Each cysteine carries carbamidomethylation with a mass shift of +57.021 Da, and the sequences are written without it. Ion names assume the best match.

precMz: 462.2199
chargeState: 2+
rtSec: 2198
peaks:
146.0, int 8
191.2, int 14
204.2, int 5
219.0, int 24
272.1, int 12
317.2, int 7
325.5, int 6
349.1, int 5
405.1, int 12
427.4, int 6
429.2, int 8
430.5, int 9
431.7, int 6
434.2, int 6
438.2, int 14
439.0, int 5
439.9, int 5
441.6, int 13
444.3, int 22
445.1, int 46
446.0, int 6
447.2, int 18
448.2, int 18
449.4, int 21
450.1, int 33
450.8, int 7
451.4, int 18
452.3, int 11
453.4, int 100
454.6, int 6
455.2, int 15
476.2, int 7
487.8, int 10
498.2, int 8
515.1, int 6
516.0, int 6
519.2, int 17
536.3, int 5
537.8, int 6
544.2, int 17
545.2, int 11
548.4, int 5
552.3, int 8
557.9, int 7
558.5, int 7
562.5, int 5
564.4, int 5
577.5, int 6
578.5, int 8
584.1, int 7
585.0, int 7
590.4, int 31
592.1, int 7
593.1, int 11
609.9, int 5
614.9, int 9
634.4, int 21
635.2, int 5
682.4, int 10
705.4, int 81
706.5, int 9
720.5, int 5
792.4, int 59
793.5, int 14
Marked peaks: none
Sequences that fit: unidentified

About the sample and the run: Origin (species): Mus musculus. Enzymatic digestion was performed using trypsin. Setup: LTQ Orbitrap Elite, CID. Fragment masses are of low resolution, good to about 0.5 m/z.